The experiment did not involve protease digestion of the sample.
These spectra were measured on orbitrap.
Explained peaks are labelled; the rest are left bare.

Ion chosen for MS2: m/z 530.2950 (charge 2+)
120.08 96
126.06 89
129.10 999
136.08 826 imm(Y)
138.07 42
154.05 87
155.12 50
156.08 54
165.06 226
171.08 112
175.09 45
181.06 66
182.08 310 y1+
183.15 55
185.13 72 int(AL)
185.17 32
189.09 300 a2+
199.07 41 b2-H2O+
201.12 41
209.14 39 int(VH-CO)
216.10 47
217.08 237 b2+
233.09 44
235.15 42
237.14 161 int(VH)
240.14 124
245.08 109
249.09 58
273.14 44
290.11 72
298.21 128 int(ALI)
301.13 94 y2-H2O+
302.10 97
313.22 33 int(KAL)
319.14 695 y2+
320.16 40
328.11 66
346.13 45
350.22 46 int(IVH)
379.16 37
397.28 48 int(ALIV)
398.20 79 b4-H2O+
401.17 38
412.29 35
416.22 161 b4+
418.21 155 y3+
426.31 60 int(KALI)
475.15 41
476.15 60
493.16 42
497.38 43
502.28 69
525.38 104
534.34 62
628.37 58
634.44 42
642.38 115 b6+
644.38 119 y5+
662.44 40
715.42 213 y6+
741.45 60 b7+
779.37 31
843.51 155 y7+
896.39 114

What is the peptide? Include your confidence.
SEKALIVHY - 99%

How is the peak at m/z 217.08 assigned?
m/z 217.08 is due to b2+, that is, the first 2 residues (SE), charge 1+.